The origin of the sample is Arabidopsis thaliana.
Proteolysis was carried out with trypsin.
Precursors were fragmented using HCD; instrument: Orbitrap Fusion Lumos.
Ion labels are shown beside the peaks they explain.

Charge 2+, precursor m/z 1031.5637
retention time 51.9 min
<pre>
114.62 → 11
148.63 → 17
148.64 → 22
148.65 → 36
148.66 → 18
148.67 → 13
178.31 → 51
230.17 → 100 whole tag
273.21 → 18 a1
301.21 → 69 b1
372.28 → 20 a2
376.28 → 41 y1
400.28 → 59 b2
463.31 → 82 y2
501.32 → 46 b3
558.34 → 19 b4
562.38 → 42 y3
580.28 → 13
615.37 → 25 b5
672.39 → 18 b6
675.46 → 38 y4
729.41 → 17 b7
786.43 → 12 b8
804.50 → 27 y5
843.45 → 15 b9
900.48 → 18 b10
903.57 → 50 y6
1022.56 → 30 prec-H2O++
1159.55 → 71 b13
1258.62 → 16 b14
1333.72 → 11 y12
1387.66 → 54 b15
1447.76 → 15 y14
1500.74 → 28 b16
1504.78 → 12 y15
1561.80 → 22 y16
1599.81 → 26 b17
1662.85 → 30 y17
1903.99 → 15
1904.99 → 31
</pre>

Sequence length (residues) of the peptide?
Its length is 19 residues.

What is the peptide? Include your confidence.
- [TMT6plex]-AVTGGGGGGGGSDVELVSK[TMT6plex], probability 0.99